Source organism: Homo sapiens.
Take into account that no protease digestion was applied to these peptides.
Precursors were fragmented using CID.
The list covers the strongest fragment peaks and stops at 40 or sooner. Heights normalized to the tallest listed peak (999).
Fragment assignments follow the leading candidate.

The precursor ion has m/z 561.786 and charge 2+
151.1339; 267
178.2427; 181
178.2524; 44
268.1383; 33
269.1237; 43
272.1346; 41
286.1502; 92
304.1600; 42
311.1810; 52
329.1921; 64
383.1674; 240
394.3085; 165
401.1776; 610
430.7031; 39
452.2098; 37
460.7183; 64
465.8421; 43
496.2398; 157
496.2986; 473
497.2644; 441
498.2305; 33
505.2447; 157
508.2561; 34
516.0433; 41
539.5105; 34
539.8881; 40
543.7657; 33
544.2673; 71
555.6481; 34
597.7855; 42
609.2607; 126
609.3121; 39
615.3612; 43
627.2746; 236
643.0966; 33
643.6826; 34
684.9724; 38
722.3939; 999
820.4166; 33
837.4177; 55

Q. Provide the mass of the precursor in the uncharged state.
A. 1121.557 Da = 2 × (m/z − 1.00728).

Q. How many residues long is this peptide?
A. It has 9 residues.

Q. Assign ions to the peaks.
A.
268.1383 b(2)-18
269.1237 b(2)-17
272.1346 internal-RD
286.1502 b(2)
383.1674 b(3)-18
401.1776 b(3)
452.2098 b(7)-17(2+)
460.7183 b(7)(2+)
496.2398 b(8)(2+)
496.2986 y(4)
497.2644 y(8)(2+)
498.2305 b(4)
609.2607 b(5)-18
627.2746 b(5)
722.3939 y(6)
837.4177 y(7)

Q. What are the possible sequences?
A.
#1 ERDPEHRAL	high